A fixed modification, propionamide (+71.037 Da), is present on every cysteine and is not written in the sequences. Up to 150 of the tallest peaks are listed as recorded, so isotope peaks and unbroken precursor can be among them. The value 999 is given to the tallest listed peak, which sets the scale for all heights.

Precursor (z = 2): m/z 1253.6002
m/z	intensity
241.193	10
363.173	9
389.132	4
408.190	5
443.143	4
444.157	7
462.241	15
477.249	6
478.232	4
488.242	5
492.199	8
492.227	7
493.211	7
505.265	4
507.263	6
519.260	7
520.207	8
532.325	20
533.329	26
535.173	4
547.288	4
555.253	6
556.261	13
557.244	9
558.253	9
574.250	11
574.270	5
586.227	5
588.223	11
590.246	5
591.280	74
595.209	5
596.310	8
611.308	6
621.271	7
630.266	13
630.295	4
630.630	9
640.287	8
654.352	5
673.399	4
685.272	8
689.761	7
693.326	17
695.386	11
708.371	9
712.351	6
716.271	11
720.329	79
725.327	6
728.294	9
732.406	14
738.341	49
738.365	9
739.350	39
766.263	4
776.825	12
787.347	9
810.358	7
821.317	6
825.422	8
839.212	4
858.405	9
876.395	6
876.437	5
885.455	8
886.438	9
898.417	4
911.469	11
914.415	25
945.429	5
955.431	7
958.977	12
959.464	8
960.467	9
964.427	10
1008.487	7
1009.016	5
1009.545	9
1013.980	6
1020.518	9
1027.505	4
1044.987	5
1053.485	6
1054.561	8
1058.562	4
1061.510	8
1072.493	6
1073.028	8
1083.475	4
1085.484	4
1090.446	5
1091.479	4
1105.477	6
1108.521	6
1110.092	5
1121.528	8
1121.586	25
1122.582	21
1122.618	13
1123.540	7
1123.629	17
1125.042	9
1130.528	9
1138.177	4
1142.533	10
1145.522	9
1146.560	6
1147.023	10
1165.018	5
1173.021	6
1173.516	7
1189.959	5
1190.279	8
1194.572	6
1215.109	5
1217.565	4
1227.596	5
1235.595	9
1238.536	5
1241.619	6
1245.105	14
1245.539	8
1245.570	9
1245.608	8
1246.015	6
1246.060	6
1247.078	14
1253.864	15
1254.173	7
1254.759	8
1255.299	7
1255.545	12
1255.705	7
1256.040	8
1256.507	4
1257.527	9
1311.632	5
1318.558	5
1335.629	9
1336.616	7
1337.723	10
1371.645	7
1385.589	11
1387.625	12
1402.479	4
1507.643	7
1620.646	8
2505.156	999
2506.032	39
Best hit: NTFEVFPM[+15.9949]TSSGAPISEYPFIR
Certainty: 90%
Elemental formula: C115H168N26O35S; Calculated mass: 2505.1886 Da; Cleavages seen: 9 of 21; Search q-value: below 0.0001; From protein: Disco-interacting protein 2 homolog C (DIP2C, Q9Y2E4); Protein positions: 753-774; Measured neutral mass: 2505.186 Da
Peak identities:
b4	492.199
y4	532.325
b5-17	574.250
b5	591.280
y5	695.386
y13^2	712.351
b6-18	720.329
b6	738.341
b6+i	739.350
y7	911.469
b8-18	964.427
b9	1083.475
y9	1121.586
y9+i	1122.582
prec-17^2	1245.105
prec-17^2+i	1245.608
b11	1257.527
b13	1385.589
Apparently also in the isolation window: AEGSDVANAVLDGADCIMLSGETAK (2+), giving b10 914.415, b11 1027.505, y10 1123.540, b12 1142.533

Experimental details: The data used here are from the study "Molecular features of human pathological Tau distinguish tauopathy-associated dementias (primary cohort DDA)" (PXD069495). The sample analysed here came from Homo sapiens. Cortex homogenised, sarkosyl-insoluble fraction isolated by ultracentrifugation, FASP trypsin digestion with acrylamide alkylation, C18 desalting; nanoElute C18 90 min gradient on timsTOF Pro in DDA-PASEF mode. The sample: material: cerebral cortex; clinical group: chronic traumatic encephalopathy; extract: sarkosyl-insoluble fraction. Proteolysis was carried out with trypsin. Measurements were performed with timsTOF Pro as the instrument.